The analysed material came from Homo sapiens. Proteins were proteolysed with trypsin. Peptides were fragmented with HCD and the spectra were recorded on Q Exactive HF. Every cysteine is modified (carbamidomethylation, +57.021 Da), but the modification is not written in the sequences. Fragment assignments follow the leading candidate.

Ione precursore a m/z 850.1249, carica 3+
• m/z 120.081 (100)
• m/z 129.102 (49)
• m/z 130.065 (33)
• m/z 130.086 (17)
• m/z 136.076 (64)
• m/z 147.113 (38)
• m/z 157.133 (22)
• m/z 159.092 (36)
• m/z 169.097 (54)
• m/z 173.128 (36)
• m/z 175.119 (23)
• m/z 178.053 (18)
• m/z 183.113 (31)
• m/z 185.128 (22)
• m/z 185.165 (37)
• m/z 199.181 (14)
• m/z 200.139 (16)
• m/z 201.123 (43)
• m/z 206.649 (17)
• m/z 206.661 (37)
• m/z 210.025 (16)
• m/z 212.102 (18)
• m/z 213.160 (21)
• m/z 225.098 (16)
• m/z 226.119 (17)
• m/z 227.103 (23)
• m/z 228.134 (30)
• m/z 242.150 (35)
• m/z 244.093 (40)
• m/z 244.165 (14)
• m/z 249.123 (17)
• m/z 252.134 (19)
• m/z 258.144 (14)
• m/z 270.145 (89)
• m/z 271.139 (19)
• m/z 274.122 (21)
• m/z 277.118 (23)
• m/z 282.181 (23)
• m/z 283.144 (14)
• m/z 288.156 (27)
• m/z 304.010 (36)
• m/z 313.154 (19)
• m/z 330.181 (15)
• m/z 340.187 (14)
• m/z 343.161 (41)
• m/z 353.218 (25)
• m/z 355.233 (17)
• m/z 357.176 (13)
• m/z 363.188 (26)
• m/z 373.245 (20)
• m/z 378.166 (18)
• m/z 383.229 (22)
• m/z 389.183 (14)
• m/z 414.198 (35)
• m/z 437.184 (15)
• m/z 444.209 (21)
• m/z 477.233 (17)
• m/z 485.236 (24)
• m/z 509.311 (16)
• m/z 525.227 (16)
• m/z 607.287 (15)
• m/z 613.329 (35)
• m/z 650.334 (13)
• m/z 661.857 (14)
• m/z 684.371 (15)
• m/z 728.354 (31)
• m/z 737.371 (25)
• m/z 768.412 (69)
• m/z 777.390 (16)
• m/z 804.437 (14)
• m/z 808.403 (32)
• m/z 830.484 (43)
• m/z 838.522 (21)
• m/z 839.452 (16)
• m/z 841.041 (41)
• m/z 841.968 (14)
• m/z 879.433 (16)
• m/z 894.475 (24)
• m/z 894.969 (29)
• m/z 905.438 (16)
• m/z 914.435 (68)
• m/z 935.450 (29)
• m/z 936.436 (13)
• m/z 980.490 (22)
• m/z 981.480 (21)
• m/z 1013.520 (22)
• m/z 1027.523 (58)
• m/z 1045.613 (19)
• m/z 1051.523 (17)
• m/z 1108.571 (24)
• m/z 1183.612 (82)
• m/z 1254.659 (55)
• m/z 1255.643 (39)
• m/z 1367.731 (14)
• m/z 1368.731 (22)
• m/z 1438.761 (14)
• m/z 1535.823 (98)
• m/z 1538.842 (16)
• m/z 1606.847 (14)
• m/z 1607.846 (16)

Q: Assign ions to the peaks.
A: y(1) = 147.113, y(3) = 363.188, y(5) = 613.329, y(6) = 728.354, y(7) = 914.435, y(8) = 1027.523, y(10) = 1183.612, y(11) = 1254.659, y(12) = 1367.731, y(12)^2 = 684.371, y(13) = 1438.761, y(14) = 1535.823, y(14)^2 = 768.412, y(15) = 1606.847, y(16)^2 = 839.452, b(2) = 201.123, b(3) = 288.156, b(10) = 1013.520, y(1)-H2O = 129.102, y(1)-NH3 = 130.086, y(2)-H2O = 258.144, y(9)-H2O = 1108.571, y(17)-H2O^2 = 894.475, y(17)-NH3^2 = 894.969, b(2)-H2O = 183.113, b(3)-H2O = 270.145, b(4)-H2O = 383.229, a(2) = 173.128, int AGV = 228.134, int LAG = 242.150, int QAA = 271.139, int PAL = 282.181, int QDV = 343.161, int APAL = 353.218, int LQD = 357.176, int DVQA = 414.198, int SLQD = 444.209, int PALAGV = 509.311, immonium W = 159.092, y(12) iso1 = 1368.731, y(15) iso1 = 1607.846

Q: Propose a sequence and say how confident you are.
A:
  LSSLQDVQAAPALAGVLWDHLSEK, probability 0.90

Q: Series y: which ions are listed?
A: y1, y3, y5, y6, y7, y8, y10, y11, y12, y13, y14, y15 and y16.

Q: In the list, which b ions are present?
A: b2, b3 and b10.